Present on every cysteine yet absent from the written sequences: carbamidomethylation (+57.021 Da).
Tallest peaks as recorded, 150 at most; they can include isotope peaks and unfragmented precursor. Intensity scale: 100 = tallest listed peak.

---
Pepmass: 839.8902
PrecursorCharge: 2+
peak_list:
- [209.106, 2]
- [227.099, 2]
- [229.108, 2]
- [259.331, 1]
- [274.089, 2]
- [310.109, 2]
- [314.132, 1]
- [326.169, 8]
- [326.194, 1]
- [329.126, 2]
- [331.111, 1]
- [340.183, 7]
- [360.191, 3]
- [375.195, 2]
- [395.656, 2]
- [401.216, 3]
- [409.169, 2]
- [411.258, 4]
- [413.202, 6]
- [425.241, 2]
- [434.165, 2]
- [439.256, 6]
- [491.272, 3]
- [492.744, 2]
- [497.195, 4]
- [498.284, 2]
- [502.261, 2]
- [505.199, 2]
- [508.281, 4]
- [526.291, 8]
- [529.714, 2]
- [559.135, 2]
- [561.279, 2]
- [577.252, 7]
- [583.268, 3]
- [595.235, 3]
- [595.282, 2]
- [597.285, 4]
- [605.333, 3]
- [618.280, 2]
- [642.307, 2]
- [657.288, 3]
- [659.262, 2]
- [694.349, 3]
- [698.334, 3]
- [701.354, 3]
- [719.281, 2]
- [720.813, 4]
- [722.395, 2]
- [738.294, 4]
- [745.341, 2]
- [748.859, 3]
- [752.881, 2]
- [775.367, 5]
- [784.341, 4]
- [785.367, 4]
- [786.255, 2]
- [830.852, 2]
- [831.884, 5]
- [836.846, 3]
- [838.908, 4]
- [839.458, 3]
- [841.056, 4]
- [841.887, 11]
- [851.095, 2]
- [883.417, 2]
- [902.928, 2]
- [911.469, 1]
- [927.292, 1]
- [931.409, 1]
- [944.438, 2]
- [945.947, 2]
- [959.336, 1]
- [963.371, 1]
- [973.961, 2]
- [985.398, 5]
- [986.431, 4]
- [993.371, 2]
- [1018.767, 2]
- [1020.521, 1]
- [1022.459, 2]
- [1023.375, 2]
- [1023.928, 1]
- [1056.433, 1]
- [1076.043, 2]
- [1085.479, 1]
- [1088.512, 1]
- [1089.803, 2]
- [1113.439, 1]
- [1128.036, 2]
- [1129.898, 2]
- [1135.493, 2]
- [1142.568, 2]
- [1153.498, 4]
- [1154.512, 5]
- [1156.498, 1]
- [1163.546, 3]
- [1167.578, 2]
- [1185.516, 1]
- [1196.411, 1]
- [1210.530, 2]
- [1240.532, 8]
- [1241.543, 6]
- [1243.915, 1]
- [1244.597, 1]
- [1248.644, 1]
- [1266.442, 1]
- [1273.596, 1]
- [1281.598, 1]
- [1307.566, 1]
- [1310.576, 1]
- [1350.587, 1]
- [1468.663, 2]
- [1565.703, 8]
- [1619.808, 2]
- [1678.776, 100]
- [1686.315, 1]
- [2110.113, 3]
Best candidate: LPQ[Deamidated]VSPADSGEYVCR, probability 98%
Mods: deamidation on Q3
Chemical formula: C71H111N19O26S
Monoisotopic mass: 1677.7668 Da
Cleavages seen: 8 of 14
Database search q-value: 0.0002
Order taken from the database: D8-E11, Y12-R15
Fragment ions: b3 at 340.183, b4 at 439.256, b5-H2O at 508.281, b5 at 526.291, y10^2 at 577.252, y4 at 597.285, b6-H2O at 605.333, y8 at 985.398, y9 at 1056.433, y10-H2O at 1135.493, y10 at 1153.498, y11 at 1240.532, y11 iso1 at 1241.543, y13 at 1468.663, y14 at 1565.703, parent at 1678.776

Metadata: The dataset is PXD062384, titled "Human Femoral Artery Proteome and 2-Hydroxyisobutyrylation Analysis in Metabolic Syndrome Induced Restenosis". The sample comes from Homo sapiens. Protein digestion was performed with trypsin. Tandem mass spectra were obtained on timsTOF Pro. The peak lists were processed by MaxQuant, which moves fragments of known charge to their 1+ m/z.